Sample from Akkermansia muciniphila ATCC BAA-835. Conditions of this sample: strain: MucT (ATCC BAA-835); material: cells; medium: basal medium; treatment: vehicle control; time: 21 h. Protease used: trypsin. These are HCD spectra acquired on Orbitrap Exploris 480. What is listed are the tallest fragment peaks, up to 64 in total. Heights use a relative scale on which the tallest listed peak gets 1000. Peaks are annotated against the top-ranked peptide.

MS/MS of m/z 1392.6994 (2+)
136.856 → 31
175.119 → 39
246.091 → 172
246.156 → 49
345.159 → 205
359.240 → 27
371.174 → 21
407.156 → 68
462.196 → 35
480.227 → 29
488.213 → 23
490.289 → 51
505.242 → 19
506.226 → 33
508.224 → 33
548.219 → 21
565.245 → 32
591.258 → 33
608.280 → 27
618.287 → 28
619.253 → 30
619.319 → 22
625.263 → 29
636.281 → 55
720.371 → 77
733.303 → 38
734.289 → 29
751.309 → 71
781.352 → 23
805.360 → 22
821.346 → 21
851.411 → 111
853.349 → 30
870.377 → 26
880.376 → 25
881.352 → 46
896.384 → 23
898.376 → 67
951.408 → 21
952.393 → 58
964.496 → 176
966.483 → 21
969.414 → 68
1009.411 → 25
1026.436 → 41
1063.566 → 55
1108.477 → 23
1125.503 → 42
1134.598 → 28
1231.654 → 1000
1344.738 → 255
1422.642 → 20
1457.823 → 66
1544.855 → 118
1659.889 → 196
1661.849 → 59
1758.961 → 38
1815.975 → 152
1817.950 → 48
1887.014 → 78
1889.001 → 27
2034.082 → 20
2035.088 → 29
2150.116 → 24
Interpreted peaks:
m/z 175.119: y1
m/z 246.156: y2
m/z 359.240: y3
m/z 619.319: y5
m/z 720.371: y6
m/z 851.411: y7
m/z 964.496: y8
m/z 1063.566: y9
m/z 1134.598: y10
m/z 1231.654: y11
m/z 1344.738: y12
m/z 1457.823: y13
m/z 1544.855: y14
m/z 1659.889: y15
m/z 1758.961: y16
m/z 1815.975: y17
m/z 1887.014: y18
m/z 2034.082: y19
m/z 246.091: b2
m/z 345.159: b3
m/z 508.224: b4
m/z 565.245: b5
m/z 636.281: b6
m/z 751.309: b7
m/z 898.376: b8
m/z 969.414: b9
m/z 1026.436: b10
m/z 1125.503: b11
m/z 548.219: b5-NH3
m/z 619.253: b6-NH3
m/z 733.303: b7-H2O
m/z 734.289: b7-NH3
m/z 881.352: b8-NH3
m/z 951.408: b9-H2O
m/z 952.393: b9-NH3
m/z 1009.411: b10-NH3
m/z 1108.477: b11-NH3
m/z 1422.642: b14-H2O
m/z 480.227: a4
m/z 870.377: a8
m/z 407.156: internal-YGAD
m/z 2035.088: y19 13C
Possible identities:
#1 MNVYGADFAGVDSLLPAVLMTEMIAR - near certain
Mods: none; Formula: C123H198N30O37S3; Calculated monoisotopic mass: 2783.3696 Da; Bond coverage: 23 of 25; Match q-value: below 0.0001; From protein: Metal dependent phosphohydrolase (Amuc_0937, B2UQN4); Protein positions: 268-293; Protein's organism: Akkermansia muciniphila